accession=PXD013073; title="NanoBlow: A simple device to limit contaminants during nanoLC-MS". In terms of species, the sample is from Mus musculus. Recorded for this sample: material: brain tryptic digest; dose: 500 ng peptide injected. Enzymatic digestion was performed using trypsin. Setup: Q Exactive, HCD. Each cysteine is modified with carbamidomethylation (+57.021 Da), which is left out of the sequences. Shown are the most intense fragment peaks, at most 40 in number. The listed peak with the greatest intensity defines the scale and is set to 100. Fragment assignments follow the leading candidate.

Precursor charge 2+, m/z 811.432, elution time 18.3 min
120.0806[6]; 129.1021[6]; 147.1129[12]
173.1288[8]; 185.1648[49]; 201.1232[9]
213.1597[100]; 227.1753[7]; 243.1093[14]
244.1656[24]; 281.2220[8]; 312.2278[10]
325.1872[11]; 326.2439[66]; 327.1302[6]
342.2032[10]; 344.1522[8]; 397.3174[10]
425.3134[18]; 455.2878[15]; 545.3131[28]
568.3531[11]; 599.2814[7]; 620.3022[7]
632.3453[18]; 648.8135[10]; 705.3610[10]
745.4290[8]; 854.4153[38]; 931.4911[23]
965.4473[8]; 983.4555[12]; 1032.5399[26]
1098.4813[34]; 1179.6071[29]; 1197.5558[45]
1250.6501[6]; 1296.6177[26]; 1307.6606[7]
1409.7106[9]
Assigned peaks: 213.16 = b2, 326.24 = b3, 185.16 = a2, 1197.56 = y10, 854.42 = y7, 1098.48 = y9, 1296.62 = y11, 425.31 = b4, 147.11 = y1, 983.46 = y8, 312.23 = LVV internal, 397.32 = a4, 648.81 = y11++, 705.36 = y12++, 1409.71 = y12, 201.12 = y2-NH3, 965.45 = y8-H2O, 227.18 = LL internal, 599.28 = y10++, 620.30 = y5, 129.10 = y1-H2O
Interpretation: VLLVVDEPHTDWAK
Conf.: very high
Alternatives: nothing close
Mods: none
Molecular formula: C75H116N18O22
Calculated monoisotopic mass: 1620.8512 Da
Bond coverage: 8 of 13
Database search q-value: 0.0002
From protein: Synapsin-2 (Syn2, Q64332)
Residues: 116-129
Taxon: Mus musculus